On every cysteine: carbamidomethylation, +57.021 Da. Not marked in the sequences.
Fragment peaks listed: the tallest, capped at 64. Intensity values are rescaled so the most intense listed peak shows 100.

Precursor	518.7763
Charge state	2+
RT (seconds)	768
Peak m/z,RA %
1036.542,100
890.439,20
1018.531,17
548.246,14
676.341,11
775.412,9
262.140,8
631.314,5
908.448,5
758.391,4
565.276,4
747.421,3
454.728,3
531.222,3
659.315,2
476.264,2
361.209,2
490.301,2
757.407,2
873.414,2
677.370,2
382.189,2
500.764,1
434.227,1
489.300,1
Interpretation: RFEDKVDK - 99%
PTMs: none; Chemical formula: C45H73N13O15; Precursor error: +3.0 ppm; Bond coverage: 4 of 7; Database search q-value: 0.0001; Protein match: DNA-directed RNA polymerase subunit beta (rpoB, B8GZW7); Residues: 1046-1053; Taxon: Caulobacter vibrioides; Neutral mass: 1035.538 Da; Order taken from the database: R1-D4
Assigned peaks: y2 (262.140); y3 (361.209); y4 (489.300); b4-NH3 (531.222); b4 (548.246); b5-NH3 (659.315); b5 (676.341); b6-H2O (757.407); b6-NH3 (758.391); b6 (775.412); b7-NH3 (873.414); b7 (890.439); prec (1036.542)

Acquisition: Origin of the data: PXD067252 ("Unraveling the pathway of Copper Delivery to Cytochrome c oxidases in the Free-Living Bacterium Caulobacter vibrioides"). Source species: Caulobacter vibrioides NA1000. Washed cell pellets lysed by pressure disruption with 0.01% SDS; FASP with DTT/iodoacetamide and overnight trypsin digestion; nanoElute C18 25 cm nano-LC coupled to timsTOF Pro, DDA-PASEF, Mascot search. Enzyme used for proteolysis: trypsin. The instrument used was timsTOF Pro.